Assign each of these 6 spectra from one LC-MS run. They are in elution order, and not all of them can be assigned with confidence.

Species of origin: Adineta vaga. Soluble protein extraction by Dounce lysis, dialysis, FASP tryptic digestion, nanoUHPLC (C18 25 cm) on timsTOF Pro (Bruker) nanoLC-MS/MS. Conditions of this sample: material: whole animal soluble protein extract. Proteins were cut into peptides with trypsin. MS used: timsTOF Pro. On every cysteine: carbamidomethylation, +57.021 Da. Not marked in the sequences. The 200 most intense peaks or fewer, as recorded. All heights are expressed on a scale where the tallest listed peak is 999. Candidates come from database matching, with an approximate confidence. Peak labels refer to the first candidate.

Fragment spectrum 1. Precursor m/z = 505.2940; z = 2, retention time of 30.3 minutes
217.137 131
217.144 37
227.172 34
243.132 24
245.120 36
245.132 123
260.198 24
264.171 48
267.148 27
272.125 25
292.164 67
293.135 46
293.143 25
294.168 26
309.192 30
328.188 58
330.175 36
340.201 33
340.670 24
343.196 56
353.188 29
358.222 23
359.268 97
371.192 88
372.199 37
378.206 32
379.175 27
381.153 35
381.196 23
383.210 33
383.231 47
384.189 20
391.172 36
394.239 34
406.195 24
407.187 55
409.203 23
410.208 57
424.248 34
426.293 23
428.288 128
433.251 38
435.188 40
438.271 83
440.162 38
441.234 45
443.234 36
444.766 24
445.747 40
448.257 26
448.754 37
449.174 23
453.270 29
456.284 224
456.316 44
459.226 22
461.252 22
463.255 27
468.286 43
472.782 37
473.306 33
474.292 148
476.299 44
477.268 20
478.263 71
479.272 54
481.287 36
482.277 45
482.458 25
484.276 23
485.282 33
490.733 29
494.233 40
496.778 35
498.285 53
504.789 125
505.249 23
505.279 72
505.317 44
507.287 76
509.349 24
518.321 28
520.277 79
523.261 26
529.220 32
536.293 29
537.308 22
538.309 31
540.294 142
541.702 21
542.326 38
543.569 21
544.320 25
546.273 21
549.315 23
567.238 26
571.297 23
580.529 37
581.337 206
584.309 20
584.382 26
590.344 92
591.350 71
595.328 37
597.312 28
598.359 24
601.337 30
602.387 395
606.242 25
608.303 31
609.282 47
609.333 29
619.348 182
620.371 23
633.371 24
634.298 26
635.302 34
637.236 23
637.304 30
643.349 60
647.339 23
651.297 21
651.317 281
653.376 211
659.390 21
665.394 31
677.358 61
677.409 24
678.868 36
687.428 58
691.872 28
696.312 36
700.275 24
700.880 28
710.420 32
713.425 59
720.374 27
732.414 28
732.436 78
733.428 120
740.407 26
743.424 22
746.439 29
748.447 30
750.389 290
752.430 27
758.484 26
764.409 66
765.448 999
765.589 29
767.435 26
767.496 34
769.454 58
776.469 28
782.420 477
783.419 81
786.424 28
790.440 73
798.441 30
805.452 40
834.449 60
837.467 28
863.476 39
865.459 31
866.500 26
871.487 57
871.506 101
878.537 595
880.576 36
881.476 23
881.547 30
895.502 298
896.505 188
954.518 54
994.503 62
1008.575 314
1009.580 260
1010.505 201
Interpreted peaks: 260.20 y2 | 359.27 y3 | 474.29 y4 | 602.39 y5 | 765.45 y6 | 383.23 y6++ | 878.54 y7 | 245.13 b2 | 536.29 b4 | 651.32 b5 | 750.39 b6 | 863.48 b7 | 456.28 y4-H2O | 584.38 y5-H2O | 634.30 b5-NH3 | 217.14 a2 | 496.78 p-NH3++ | 1009.58 p | 328.19 int(DVL) | 343.20 int(KDV) | 520.28 int(LYKD)
Best hit: MLYKDVLK
Reliability: 99%
Also possible: none close

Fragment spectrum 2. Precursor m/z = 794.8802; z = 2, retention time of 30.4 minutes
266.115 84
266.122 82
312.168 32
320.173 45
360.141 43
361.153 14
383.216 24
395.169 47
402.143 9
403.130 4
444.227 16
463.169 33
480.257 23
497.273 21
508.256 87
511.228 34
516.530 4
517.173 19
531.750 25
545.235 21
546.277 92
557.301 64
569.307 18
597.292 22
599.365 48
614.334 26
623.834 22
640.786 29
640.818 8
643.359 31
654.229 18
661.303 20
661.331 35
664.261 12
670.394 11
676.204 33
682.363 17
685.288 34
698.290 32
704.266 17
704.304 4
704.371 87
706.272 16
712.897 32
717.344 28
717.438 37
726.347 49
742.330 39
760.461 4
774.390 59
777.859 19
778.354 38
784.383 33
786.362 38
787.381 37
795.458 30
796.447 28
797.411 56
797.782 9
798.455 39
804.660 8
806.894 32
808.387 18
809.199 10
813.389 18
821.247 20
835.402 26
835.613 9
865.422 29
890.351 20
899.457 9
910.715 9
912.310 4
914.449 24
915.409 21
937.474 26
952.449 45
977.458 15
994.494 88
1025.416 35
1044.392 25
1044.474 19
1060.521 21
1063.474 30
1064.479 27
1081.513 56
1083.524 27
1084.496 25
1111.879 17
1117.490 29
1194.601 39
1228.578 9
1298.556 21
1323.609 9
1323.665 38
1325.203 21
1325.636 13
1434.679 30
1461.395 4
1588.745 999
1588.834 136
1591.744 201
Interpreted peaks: 383.22 y3 | 546.28 y4 | 661.30 y5 | 774.39 y6 | 994.49 y8 | 1081.51 y9 | 1194.60 y10 | 1323.61 y11 | 726.35 y12++ | 266.12 b2 | 395.17 b3 | 508.26 b4 | 977.46 y8-NH3 | 1063.47 y9-H2O | 1434.68 y12-NH3 | 717.34 y12-H2O++ | 480.26 a4 | 786.36 p-NH3++ | 1588.75 p | 1064.48 y9-H2O isotope
Best hit: HQEISGYIDYAHR
Reliability: 99%
Also possible: none close

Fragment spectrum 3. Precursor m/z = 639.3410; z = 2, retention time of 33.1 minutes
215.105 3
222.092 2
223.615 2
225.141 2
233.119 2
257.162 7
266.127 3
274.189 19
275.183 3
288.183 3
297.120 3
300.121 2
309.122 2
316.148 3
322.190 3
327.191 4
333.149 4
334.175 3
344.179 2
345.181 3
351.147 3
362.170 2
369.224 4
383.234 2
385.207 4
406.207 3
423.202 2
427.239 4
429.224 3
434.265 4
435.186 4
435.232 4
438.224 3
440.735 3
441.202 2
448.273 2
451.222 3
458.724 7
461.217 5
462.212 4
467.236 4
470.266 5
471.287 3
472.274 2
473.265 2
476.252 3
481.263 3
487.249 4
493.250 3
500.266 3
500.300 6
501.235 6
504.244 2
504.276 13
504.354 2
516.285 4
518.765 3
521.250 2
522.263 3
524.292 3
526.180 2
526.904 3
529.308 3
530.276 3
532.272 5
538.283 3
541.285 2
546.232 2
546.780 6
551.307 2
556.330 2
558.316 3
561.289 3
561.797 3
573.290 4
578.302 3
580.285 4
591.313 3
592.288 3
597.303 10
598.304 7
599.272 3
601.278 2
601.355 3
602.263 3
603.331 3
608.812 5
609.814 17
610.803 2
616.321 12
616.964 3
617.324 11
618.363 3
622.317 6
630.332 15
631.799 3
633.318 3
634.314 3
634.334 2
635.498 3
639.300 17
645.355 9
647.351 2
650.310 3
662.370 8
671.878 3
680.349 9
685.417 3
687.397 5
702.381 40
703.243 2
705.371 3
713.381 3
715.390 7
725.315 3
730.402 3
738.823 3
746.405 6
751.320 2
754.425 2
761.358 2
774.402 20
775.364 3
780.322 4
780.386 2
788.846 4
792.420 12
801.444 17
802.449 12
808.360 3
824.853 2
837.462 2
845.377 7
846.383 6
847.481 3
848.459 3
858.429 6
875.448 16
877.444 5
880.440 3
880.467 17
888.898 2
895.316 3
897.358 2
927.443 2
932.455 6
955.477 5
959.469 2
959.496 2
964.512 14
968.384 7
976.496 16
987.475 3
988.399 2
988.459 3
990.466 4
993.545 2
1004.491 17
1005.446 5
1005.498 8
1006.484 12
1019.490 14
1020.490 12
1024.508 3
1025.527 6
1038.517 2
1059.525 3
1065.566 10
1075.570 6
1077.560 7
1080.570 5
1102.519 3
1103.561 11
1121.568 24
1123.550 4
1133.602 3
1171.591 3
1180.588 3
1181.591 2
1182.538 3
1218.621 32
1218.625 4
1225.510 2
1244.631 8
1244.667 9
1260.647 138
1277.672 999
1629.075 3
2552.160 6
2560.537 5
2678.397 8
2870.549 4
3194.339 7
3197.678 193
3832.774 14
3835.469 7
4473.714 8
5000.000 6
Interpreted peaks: 274.19 y2 | 504.28 y4 | 633.32 y5 | 746.41 y6 | 1024.51 y8 | 1121.57 y9 | 561.29 y9++ | 385.21 b3 | 532.27 b4 | 645.36 b5 | 774.40 b6 | 875.45 b7 | 438.22 b7++ | 1004.49 b8 | 1103.56 b9 | 257.16 y2-NH3 | 487.25 y4-NH3 | 504.24 y8-NH3++ | 858.43 b7-NH3 | 429.22 b7-H2O++ | 987.48 b8-NH3 | 976.50 a8 | 1075.57 a9 | 630.33 p-H2O++ | 1277.67 p | 1005.50 b8 isotope
Best hit: RPMFIETEVR
Reliability: 90%
Also possible: none close
Likely co-fragmented peptide: VDTYVGQQLEK (2+), giving 215.11 b2 | 702.38 y6 | 801.44 y7 | 964.51 y8 | 1065.57 y9 | 1180.59 y10

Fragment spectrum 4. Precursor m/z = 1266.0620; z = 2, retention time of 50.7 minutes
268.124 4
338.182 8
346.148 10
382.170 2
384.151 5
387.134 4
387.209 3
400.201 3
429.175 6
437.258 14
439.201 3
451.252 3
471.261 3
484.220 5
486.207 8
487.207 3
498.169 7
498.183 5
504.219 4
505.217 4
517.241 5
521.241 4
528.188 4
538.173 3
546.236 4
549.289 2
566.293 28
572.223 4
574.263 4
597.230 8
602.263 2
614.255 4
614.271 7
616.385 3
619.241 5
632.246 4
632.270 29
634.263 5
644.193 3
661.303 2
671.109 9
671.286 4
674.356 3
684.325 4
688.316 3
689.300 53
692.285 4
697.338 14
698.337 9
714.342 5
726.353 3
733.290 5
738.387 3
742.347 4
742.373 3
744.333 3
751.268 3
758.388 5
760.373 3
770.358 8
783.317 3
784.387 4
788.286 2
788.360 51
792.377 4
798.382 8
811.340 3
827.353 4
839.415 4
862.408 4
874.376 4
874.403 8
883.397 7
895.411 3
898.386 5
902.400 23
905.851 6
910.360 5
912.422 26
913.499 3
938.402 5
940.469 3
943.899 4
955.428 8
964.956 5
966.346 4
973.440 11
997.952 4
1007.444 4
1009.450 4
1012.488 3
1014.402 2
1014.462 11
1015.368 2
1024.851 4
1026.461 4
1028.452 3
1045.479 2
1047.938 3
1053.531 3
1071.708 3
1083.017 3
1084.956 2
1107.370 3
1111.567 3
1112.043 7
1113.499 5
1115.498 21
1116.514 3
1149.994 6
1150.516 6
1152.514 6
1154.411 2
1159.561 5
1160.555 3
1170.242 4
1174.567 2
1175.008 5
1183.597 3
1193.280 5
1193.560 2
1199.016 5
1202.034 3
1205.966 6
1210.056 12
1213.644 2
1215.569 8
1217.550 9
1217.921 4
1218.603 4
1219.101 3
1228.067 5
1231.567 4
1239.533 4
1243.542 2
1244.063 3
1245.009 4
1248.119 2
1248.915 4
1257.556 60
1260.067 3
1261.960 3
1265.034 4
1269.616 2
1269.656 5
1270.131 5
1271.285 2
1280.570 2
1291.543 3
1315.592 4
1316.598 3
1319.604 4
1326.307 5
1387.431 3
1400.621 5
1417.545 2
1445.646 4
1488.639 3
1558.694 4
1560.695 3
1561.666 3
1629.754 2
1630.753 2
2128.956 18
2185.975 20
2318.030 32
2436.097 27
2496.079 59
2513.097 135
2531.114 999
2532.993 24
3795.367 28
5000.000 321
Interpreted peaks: 697.34 y5 | 798.38 y6 | 912.42 y7 | 1026.46 y8 | 1113.50 y9 | 1315.59 y11 | 1014.46 y18++ | 2128.96 y19 | 2185.98 y20 | 632.27 b6 | 788.36 b8 | 902.40 b9 | 973.44 b10 | 1009.45 y8-NH3 | 486.21 b5-H2O | 614.26 b6-H2O | 671.29 b7-H2O | 955.43 b10-H2O | 1400.62 b14-H2O | 1488.64 b15-NH3 | 874.40 a9 | 1257.56 p-NH3++ | 2531.11 p | 487.21 b5-H2O isotope | 698.34 y5 isotope | 1316.60 y11 isotope
Best hit: DVMGTQGVNANETTSNNTM[+15.9949]EVFR
Reliability: 90%
Also possible: none close

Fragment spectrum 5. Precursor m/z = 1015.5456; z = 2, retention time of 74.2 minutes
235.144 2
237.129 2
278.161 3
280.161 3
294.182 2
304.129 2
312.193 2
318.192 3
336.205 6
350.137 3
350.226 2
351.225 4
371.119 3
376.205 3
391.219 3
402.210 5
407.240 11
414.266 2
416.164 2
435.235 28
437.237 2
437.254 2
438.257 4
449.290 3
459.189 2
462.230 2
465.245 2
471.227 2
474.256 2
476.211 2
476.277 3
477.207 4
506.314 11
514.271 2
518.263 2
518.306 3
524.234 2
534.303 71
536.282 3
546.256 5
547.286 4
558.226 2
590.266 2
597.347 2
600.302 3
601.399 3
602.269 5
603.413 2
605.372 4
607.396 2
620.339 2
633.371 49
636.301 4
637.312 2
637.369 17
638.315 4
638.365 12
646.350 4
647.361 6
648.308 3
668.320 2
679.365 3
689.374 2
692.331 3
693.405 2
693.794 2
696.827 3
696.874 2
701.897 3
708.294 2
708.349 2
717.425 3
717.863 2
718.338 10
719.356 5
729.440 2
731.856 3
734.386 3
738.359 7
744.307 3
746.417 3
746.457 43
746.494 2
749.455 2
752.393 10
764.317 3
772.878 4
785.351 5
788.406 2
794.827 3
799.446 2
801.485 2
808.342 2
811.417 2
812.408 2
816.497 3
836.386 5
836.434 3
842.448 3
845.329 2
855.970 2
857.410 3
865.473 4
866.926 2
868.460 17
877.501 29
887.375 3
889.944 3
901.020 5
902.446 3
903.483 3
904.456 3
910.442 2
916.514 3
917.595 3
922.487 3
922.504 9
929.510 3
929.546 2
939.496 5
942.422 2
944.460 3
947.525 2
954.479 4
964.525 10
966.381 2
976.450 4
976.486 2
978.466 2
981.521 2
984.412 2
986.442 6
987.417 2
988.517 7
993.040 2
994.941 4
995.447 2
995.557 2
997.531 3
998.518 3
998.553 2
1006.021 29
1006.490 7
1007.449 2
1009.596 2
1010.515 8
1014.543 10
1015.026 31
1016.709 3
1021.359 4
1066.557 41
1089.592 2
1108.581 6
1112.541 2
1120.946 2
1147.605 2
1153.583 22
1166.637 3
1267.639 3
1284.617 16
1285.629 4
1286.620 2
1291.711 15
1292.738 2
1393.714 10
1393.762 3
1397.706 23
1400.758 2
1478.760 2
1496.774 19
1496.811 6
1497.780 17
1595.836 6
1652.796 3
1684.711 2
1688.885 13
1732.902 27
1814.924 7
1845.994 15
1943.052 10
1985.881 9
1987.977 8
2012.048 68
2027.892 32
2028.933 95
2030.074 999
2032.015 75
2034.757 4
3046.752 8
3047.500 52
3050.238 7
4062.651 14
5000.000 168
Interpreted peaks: 1284.62 y12 | 1397.71 y13 | 1496.77 y14 | 1595.84 y15 | 1732.90 y16 | 1845.99 y17 | 1943.05 y18 | 435.24 b4 | 534.30 b5 | 633.37 b6 | 746.46 b7 | 1478.76 y14-H2O | 407.24 a4 | 605.37 a6 | 2030.07 p | 1285.63 y12 isotope | 1497.78 y14 isotope
Best hit: SPLHVVIM[+15.9949]SGGGIDLSYIR
Reliability: 90%
Also possible: none close

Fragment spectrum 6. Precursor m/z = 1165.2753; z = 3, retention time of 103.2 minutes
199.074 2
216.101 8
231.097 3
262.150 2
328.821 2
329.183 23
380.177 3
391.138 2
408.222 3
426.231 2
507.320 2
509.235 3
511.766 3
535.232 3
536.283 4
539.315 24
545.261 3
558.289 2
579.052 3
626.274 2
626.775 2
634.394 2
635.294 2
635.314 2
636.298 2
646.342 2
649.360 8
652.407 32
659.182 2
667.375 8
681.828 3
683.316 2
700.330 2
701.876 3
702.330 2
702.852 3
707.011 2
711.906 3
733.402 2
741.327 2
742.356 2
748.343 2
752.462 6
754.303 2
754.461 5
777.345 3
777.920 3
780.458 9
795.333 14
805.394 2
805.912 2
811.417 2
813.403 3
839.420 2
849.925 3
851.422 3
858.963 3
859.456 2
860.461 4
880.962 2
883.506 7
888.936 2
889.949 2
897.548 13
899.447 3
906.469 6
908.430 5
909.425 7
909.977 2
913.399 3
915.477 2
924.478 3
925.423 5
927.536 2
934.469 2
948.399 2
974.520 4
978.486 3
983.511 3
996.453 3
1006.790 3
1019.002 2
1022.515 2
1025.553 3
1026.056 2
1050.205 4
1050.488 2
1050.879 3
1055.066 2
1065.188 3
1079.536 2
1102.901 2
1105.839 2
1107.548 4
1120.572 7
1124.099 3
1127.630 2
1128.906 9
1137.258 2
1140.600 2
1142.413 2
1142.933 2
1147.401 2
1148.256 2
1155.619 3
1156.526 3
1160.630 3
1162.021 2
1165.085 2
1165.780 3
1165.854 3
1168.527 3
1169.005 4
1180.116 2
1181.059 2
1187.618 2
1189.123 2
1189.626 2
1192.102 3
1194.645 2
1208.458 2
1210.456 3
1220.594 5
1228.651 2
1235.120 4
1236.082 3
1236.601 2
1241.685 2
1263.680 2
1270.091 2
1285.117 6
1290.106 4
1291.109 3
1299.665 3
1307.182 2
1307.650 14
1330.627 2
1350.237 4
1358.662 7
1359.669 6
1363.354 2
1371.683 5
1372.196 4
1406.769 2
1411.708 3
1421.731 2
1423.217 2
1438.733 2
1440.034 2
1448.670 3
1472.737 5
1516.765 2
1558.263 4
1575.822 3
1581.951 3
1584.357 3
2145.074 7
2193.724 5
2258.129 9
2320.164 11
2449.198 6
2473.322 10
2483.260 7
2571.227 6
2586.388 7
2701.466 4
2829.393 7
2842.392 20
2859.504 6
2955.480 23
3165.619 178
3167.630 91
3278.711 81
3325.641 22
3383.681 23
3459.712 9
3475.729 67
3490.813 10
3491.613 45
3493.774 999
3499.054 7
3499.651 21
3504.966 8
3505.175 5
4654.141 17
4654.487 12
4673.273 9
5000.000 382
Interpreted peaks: 635.29 y7 | 795.33 y8 | 908.43 y9 | 1120.57 y11 | 849.93 y16++ | 906.47 y17++ | 2483.26 y23 | 2842.39 y26 | 1421.73 y26++ | 2955.48 y27 | 3165.62 y29 | 3278.71 y30 | 216.10 b2 | 329.18 b3 | 426.23 b4 | 539.32 b5 | 652.41 b6 | 1187.62 b21++ | 2473.32 b22 | 2586.39 b23 | 1350.24 b24++ | 2859.50 b25 | 199.07 b2-NH3 | 408.22 b4-H2O | 634.39 b6-H2O | 2145.07 b19-NH3 | 2258.13 b20-NH3 | 1228.65 b22-NH3++
Best hit: SQLPIITEEQVIMEAIHDNLVVLICGETGSGK
Reliability: 60%
Also possible: none close